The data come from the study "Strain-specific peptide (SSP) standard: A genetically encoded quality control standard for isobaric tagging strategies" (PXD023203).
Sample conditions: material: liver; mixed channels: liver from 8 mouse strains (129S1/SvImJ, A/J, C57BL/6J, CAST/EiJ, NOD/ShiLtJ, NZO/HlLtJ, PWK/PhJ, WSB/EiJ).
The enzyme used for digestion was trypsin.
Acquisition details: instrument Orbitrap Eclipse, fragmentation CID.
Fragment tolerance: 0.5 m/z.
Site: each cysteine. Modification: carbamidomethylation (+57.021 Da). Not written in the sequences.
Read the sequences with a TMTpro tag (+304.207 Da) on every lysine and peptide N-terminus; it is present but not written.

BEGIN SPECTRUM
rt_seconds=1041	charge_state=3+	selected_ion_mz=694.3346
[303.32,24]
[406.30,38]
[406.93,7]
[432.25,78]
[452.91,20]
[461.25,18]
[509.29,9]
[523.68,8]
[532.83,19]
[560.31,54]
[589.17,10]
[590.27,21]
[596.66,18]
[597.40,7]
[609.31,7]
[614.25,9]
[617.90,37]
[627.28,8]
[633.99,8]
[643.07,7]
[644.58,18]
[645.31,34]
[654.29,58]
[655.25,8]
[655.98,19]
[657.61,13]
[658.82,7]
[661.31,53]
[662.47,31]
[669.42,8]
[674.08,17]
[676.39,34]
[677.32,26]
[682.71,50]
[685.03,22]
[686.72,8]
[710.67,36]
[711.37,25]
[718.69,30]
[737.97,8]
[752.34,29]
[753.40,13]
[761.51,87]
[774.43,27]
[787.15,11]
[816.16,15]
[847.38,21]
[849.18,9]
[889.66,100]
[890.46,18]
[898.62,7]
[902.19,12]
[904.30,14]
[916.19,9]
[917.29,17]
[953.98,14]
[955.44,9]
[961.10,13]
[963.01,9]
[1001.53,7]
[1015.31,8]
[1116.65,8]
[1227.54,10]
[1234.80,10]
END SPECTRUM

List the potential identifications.
- TPSQEGCQDLTQEQR 0.99

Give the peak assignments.
303.32 y2, 432.25 y3, 560.31 y4, 661.31 y5, 774.43 y6, 509.29 y8++, 589.17 y9++, 617.90 y10++, 682.71 y11++, 406.30 b1, 590.27 b3, 847.38 b5, 532.83 b7++, 596.66 b8++, 654.29 b9++, 710.67 b10++, 761.51 b11++, 953.98 b14++, 523.68 b7-H2O++, 645.31 b9-H2O++, 752.34 b11-H2O++, 889.66 y7 or b13++

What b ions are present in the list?
b1, b3, b5, b7, b8, b9, b10, b11 and b14.

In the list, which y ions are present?
y2, y3, y4, y5, y6, y8, y9, y10 and y11.

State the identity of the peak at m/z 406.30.
The peak at m/z 406.30 belongs to b1, i.e. the first residue (T), charge 1+.